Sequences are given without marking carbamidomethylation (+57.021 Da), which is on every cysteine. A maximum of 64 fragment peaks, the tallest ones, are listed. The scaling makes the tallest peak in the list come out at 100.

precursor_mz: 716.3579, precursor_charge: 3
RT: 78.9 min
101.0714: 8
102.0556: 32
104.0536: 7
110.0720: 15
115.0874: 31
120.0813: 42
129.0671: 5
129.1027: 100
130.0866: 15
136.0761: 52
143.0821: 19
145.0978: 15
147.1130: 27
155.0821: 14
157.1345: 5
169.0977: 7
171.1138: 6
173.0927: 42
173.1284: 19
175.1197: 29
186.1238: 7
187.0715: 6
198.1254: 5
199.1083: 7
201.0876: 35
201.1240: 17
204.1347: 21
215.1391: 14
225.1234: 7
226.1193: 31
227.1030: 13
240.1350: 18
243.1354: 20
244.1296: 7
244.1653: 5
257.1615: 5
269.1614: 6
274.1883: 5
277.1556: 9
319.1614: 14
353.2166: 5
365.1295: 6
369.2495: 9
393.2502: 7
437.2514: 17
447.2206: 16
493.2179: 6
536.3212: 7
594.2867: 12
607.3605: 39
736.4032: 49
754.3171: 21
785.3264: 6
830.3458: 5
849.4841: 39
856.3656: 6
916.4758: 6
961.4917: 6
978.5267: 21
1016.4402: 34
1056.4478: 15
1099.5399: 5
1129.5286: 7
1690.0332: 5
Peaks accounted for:
m/z 102.0556: immonium E
m/z 136.0761: immonium Y
m/z 173.0927: a(2)+
m/z 175.1197: y(1)+
m/z 201.0876: b(2)+
m/z 257.1615: y(2)-NH3+
m/z 274.1883: y(2)+
m/z 437.2514: y(3)+
m/z 493.2179: b(9)++
m/z 536.3212: y(4)+
m/z 607.3605: y(5)+
m/z 736.4032: y(6)+
m/z 849.4841: y(7)+
m/z 856.3656: b(8)+
m/z 961.4917: y(8)-NH3+
m/z 978.5267: y(8)+
m/z 1056.4478: b(10)+
Putative peptide: AEKPEN[Deamidated]GEEALELEAVYVR
Confidence in the match: strong
Could also be: none
Modified residues: deamidation on N6
Chemical formula: C93H147N23O35
Precursor error: +4.1 ppm
Explained intensity: 37%
From protein: Ig-like domain-containing protein (HMPREF9195_00510, A0AA87TFS6)
Measured neutral mass: 2146.052 Da
Order not fixed by the main ion series: A1-E2, K3-E8

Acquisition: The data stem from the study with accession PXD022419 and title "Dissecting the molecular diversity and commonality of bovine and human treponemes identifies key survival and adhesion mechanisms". Sample details: organism: Treponema sp. T19; material: cell pellet. The digesting enzyme was trypsin. MS/MS acquired on Q Exactive.